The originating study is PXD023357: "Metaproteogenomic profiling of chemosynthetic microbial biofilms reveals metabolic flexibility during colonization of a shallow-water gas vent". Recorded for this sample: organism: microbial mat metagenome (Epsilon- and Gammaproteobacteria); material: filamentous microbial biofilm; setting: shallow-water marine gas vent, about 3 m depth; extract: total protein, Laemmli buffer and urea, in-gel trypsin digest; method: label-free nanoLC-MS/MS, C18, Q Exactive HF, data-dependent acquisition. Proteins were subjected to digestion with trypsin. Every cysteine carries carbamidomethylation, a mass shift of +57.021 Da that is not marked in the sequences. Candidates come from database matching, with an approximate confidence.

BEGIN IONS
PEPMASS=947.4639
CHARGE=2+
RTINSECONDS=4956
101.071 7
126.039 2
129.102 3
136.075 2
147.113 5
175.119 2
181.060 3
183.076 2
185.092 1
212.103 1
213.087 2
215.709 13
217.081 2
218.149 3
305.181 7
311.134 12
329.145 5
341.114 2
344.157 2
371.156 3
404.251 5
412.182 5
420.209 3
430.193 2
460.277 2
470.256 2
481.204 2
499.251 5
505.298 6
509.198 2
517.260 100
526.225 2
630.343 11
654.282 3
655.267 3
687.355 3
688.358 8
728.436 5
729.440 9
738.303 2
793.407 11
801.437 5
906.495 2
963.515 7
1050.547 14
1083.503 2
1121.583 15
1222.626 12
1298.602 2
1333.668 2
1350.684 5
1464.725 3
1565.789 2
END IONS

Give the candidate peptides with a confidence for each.
EAQTNQTASGLYIPDSAK (confidence 99%)

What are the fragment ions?
immonium Q (101.071), y1-18 (129.102), immonium Y (136.075), y1 (147.113), b2-18 (183.076), PD-28 internal (185.092), PD internal (213.087), y2 (218.149), y3 (305.181), b3-18 (311.134), b3 (329.145), QTN internal (344.157), PDSA internal (371.156), b4-18 (412.182), y4 (420.209), b4 (430.193), y5-18 (499.251), y5 (517.260), b5-18 (526.225), y6 (630.343), b6-18 (654.282), b6-17 (655.267), y7 (793.407), y8 (906.495), y9 (963.515), y10 (1050.547), b11-18 (1083.503), y11 (1121.583), y12 (1222.626), y13-17 (1333.668), y13 (1350.684), y14 (1464.725), y15 (1565.789)

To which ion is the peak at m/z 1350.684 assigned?
m/z: 1350.684 | Ion: y13 | Description: the last 13 residues (QTASGLYIPDSAK), charge 1+

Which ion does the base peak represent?
The peak at m/z 517.260 is the ion y5, which here means the last 5 residues (PDSAK), charge 1+.

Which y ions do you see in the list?
y1, y2, y3, y4, y5, y6, y7, y8, y9, y10, y11, y12, y13, y14 and y15.

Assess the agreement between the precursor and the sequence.
Since the calculated m/z is 947.4631, the error works out to +0.9 ppm.